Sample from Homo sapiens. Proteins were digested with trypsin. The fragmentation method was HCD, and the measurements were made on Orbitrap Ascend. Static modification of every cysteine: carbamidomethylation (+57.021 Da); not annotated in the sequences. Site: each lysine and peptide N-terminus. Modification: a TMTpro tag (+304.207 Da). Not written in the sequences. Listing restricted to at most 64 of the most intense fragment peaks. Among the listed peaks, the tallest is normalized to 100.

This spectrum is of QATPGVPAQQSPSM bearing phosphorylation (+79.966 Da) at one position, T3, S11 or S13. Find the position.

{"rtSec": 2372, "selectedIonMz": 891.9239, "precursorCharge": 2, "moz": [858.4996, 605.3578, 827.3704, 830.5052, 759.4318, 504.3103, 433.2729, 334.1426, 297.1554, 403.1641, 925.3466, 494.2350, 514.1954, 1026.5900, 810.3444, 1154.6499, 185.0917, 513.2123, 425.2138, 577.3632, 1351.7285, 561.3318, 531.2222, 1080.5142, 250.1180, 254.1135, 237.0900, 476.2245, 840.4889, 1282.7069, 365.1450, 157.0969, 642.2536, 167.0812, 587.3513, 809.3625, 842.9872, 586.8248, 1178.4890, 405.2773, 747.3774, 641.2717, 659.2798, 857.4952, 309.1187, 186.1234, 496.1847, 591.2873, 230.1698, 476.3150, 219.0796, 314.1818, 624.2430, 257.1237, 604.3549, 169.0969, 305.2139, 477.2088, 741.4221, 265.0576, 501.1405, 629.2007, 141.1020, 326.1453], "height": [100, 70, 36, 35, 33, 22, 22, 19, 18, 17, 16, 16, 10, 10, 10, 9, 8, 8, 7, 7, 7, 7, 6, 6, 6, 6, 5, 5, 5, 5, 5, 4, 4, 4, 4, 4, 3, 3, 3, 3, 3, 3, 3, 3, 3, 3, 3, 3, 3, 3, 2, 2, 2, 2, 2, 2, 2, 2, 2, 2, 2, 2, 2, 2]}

QATPGVPAQQS[Phospho]PSM, modified at S11. S11 accounts for y2 at 237.0900 and y3 at 334.1426, which S13 cannot do. S11, not T3, is consistent with b3 at 605.3578, b5 at 759.4318 and b6 at 858.4996.

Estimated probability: 0.99
What each peak is: internal PA-CO (141.10), internal GV (157.10), internal PS-H2O (167.08), internal PA (169.10), internal PS (185.09), y2-H2O (219.08), y2 (237.09), internal QQ (257.12), internal S[Phospho]P (265.06), internal PAQ (297.16), tag ion (305.21), y3 (334.14), y4-H3PO4 (403.16), a1 (405.28), internal PAQQ (425.21), b1 (433.27), a2 (476.32), y4 (501.14), b2 (504.31), y5-H3PO4 (531.22), a3 (577.36), b3-H2O (587.35), b3 (605.36), y5 (629.20), y6-H3PO4 (659.28), b5-H2O (741.42), b5 (759.43), y8-H3PO4 (827.37), a6 (830.51), b6-H2O (840.49), b6 (858.50), y8 (925.35), b8 (1026.59), y11-H3PO4 (1080.51), b9 (1154.65), y11 (1178.49), b10 (1282.71), b11-H3PO4 (1351.73)